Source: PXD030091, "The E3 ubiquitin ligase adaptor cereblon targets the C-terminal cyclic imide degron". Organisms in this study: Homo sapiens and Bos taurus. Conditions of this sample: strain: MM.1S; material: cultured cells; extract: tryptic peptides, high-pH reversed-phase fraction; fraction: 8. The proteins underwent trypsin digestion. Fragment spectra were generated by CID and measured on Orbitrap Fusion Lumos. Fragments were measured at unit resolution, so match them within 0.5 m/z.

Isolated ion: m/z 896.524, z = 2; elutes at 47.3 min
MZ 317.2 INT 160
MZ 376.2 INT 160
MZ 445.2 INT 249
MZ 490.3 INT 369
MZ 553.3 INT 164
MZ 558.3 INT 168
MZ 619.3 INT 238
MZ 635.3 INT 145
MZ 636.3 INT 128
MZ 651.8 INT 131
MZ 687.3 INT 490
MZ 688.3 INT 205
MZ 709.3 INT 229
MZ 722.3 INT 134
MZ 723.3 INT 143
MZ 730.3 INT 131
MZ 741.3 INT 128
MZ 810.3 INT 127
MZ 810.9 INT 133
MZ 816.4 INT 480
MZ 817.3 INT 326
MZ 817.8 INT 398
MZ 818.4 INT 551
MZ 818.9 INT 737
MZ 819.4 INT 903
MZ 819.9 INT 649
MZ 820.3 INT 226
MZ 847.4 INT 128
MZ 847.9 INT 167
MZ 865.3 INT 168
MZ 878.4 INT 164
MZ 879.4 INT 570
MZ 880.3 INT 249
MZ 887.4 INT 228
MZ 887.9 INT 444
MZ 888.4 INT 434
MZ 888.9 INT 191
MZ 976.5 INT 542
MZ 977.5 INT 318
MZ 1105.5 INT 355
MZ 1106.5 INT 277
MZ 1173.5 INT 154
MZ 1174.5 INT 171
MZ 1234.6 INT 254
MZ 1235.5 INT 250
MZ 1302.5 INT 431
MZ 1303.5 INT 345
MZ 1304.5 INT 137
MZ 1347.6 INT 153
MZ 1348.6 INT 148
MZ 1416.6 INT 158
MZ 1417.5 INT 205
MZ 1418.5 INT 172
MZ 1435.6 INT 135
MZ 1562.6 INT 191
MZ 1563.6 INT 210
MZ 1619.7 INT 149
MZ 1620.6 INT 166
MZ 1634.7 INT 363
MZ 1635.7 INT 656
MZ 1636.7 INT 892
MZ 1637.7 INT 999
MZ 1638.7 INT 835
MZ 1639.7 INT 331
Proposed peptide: unidentified
Neutral mass: 1791.033 Da